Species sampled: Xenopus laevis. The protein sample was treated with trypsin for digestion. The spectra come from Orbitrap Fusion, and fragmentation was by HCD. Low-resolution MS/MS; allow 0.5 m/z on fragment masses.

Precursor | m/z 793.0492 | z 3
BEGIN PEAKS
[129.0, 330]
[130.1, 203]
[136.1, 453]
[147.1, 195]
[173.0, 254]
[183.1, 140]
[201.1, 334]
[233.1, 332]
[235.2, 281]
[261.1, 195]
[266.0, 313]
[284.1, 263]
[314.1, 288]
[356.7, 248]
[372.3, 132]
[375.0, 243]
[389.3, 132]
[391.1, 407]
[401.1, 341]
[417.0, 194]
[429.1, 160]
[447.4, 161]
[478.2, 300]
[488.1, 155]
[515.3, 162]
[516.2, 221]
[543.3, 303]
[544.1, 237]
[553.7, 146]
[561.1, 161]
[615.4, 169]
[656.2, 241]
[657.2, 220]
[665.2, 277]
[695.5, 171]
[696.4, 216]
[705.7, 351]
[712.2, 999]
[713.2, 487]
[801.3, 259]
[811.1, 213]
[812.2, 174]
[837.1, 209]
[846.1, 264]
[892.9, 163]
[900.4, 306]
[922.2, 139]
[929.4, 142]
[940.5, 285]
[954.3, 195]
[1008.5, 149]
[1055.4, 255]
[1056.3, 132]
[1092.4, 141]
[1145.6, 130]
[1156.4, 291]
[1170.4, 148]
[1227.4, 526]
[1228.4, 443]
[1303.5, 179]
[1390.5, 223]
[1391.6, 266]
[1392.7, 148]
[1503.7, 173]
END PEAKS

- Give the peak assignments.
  [(147.1, "y1"), (391.1, "y3"), (478.2, "y4"), (712.2, "y6"), (356.7, "y6^2+"), (940.5, "y8"), (1055.4, "y9"), (1170.4, "y10"), (1227.4, "y11"), (1390.5, "y12"), (1503.7, "y13"), (284.1, "b3"), (561.1, "b5"), (129.0, "y1-H2O"), (266.0, "b3-H2O"), (429.1, "b4-H2O"), (656.2, "b6-H2O"), (136.1, "Y immonium"), (713.2, "y6 M+1"), (1056.3, "y9 M+1"), (1228.4, "y11 M+1")]

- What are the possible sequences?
  EGPYNISLLYGDDEVPHSPFK, 99%

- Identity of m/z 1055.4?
  You are looking at y9 at m/z 1055.4, which corresponds to the last 9 residues (DEVPHSPFK), charge 1+.

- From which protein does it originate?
  Filamin-A isoform X1 (LOC108699999, A0A8J1LP05), residues 1515 to 1535 (other genes whose proteins hold it: 1).

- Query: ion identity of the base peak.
  That's y6 at m/z 712.2, in other words the last 6 residues (PHSPFK), charge 1+.

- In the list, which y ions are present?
  y1, y3, y4, y6, y8, y9, y10, y11, y12 and y13.